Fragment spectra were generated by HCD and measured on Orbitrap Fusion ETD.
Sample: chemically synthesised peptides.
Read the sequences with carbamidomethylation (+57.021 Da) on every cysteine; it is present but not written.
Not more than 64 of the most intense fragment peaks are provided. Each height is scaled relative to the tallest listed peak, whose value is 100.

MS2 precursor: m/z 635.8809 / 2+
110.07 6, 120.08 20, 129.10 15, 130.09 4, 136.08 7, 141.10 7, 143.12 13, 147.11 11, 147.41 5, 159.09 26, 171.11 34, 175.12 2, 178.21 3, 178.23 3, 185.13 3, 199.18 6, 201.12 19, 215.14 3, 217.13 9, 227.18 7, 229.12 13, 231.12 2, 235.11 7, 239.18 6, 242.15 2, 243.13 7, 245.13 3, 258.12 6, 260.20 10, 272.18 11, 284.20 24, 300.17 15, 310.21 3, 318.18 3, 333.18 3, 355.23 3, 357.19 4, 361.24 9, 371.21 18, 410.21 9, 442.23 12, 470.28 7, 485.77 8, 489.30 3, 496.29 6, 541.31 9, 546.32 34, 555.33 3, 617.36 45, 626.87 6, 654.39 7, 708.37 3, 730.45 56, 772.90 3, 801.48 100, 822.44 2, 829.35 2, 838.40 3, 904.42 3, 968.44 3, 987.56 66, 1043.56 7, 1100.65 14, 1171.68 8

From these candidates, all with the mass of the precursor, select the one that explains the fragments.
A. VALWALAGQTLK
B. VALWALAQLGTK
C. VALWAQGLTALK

VALWALAGQTLK, listed as A. Matching b and y ions: 16 for A, 13 for B and 11 for C.

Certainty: near certain
Assigned peaks:
129.10: y1-H2O
130.09: y1-NH3
143.12: a2
147.11: y1
159.09: immonium W
171.11: b2
185.13: int AL
215.14: int TL
242.15: int LAG
258.12: int WA
260.20: y2
272.18: int LW-CO
284.20: b3
300.17: int LW
361.24: y3
371.21: int ALW
470.28: b4
485.77: y9-NH3++
489.30: y4
541.31: b5
546.32: y5
617.36: y6
654.39: b6
730.45: y7
801.48: y8
987.56: y9
1100.65: y10
1171.68: y11